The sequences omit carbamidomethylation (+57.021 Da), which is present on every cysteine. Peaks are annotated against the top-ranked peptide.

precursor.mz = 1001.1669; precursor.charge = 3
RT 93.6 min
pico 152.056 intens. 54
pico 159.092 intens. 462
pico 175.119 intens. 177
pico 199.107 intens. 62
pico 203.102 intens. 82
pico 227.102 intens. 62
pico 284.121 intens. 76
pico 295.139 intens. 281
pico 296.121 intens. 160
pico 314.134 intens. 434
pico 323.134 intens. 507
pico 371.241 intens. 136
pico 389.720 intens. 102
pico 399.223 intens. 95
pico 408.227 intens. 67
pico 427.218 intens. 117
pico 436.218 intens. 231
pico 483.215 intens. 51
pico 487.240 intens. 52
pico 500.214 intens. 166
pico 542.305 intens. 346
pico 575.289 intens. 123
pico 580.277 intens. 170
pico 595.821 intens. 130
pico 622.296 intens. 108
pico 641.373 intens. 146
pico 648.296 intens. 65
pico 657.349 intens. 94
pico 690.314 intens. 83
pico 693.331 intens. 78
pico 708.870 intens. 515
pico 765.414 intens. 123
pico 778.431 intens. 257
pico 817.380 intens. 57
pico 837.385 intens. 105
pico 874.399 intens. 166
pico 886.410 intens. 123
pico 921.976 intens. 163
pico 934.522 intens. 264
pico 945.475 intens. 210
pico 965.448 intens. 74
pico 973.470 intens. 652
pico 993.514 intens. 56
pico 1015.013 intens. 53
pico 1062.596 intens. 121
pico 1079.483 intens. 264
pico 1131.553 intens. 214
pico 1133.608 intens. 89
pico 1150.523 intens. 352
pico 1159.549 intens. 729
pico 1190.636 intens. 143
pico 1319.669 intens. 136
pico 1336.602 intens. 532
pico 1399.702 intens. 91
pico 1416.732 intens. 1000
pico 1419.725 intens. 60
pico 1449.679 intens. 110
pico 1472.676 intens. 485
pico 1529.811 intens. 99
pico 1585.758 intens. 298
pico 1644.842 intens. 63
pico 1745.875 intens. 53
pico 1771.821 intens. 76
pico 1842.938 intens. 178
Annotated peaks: 1416.732 y14 | 1159.549 b10 | 973.470 b9 | 708.870 y14++ | 1472.676 b13 | 159.092 immonium W | 314.134 int. PTD | 542.305 y5 | 1585.758 b14 | 934.522 y9 | 778.431 y7 | 1131.553 a10 | 945.475 a9 | 1842.938 y18 | 175.119 y1 | 580.277 b10++ | 500.214 int. WPTD | 874.399 b8 | 921.976 y18++ | 296.121 int. PTD-H2O | 641.373 y6 | 1190.636 y12 | 1319.669 y13 | 371.241 y3 | 595.821 y12++ | 765.414 y15++ | 427.218 int. PTDL | 389.720 y7++ | 1529.811 y15 | 657.349 b6 | 1399.702 y14-NH3 | 1133.608 y11 | 284.121 int. PEG | 1644.842 y16 | 199.107 int. PT | 227.102 int. PE | 817.380 b7 | 1745.875 y17 | 1015.013 y19++ | 487.240 b4
Proposed peptide: RVACVACGVWPTDLPEGAQGVHVGNPVR
Confidence: confident, 99%
Theoretical neutral mass: 3000.4811 Da; Precursor mass error: -0.7 ppm; Share of listed intensity explained: 71%; Bonds covered: 19 of 27; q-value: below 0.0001; Order not fixed by the main ion series: R1-C4, V5-A6, A18-Q19, G20-V21, G24-N25, P26-V27

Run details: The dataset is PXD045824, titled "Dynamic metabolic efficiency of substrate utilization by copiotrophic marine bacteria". Species listed for the study: Alteromonas macleodii and Ruegeria pomeroyi DSS-3. Experimental condition: strain: DSS-3; material: cells; medium: glucose + acetate. Enzyme used for proteolysis: trypsin. Which instrument? Orbitrap Fusion.